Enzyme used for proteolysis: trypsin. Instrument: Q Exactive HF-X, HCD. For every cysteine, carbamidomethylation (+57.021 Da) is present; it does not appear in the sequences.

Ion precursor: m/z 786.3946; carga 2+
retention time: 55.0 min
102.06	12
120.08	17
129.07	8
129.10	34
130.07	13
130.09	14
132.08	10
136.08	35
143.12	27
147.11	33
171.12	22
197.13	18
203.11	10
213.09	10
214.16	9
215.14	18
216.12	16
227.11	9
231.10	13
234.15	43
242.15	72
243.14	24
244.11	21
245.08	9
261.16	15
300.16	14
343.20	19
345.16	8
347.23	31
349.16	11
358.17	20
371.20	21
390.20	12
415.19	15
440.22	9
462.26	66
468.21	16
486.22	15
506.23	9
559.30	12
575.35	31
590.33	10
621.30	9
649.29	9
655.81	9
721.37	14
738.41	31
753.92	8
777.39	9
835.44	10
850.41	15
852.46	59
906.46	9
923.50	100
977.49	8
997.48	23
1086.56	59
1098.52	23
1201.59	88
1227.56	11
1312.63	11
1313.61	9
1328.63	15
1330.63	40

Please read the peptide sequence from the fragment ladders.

The precursor at m/z 786.3946, charge 2+, has a neutral mass of 1570.775 Da.

y ladder, starting at 19.018 for water plus a proton, read from the C-terminus:
y1 147.11: +128.09 = K
y2 234.15: +87.04 = S
y3 347.23: +113.08 = L/I
y4 462.26: +115.03 = D
y5 575.35: +113.09 = L/I
y6 738.41: +163.06 = Y
y7 852.46: +114.05 = N
y8 923.50: +71.04 = A
y9 1086.56: +163.06 = Y
y10 1201.59: +115.03 = D
y11 1330.63: +129.04 = E
MH+ minus the last y ion: 241.15 = perhaps L/I + Q (order unknown)

b-ion ladder, read starting at the N-terminus, from a single proton (1.007):
b? 129.07: +128.06 = perhaps Q, or A + G (order unknown)
b? 242.15: +113.08 = L/I
b? 371.20: +129.05 = E
b? 486.22: +115.02 = D
b? 649.29: +163.07 = Y

From these steps alone: [gap 128.06]LEDYANYLDLSK. Any L could be I.

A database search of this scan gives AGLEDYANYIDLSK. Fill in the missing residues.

AG accounts for the 128.06 gap (calc. 128.059).
Peptide mass: 1570.752 Da (calculated).

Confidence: confident, 99%
Peak identities: 923.50 y8 | 1201.59 y10 | 242.15 b3 | 462.26 y4 | 852.46 y7 | 1086.56 y9 | 234.15 y2 | 1330.63 y11 | 136.08 imm Y | 129.10 y1-H2O | 147.11 y1 | 347.23 y3 | 575.35 y5 | 738.41 y6 | 143.12 int. GL-CO | 243.14 int. LE | 171.12 int. GL | 371.20 b4 | 358.17 int. LED | 343.20 a4 | 215.14 int. LE-CO | 468.21 b5-H2O | 486.22 b5 | 415.19 int. GLED | 300.16 int. GLE | 130.09 y1-NH3 | 102.06 imm E | 349.16 int. YAN | 1312.63 y11-H2O | 835.44 y7-NH3 | 906.46 y8-NH3 | 214.16 a3 | 777.39 precursor-H2O^2 | 245.08 int. ED | 621.30 a6 | 506.23 int. NYID | 649.29 b6 | 1313.61 y11-NH3 | 129.07 b2